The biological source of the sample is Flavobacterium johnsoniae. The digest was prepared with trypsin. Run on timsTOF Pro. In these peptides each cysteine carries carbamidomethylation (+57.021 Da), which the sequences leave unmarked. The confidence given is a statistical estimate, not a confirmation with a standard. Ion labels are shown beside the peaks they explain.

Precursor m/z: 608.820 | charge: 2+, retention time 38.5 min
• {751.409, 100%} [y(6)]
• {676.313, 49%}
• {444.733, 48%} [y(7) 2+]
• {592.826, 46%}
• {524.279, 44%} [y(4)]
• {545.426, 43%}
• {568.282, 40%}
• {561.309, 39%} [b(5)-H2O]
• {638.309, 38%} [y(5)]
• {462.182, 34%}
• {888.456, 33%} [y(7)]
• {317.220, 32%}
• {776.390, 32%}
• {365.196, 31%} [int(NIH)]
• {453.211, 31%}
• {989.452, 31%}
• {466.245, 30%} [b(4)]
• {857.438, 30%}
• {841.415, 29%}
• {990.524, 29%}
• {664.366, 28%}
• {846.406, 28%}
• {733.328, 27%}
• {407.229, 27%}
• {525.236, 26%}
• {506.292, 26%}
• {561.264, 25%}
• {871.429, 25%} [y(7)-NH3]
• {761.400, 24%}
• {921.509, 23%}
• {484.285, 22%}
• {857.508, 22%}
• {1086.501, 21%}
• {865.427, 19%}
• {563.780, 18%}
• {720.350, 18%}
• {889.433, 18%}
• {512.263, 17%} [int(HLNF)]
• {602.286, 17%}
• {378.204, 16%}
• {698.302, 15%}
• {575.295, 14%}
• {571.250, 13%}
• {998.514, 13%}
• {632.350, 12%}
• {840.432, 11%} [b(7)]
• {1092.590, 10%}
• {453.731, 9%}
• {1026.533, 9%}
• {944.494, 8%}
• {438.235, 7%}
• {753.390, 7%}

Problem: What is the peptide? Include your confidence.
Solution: TNIHLNFTEK
Confidence: 99%

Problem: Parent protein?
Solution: AsmA-like C-terminal region (SAMN05444388_101602, A0A1M5GWU3), residues 479 to 488.

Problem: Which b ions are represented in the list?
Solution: b4 and b7.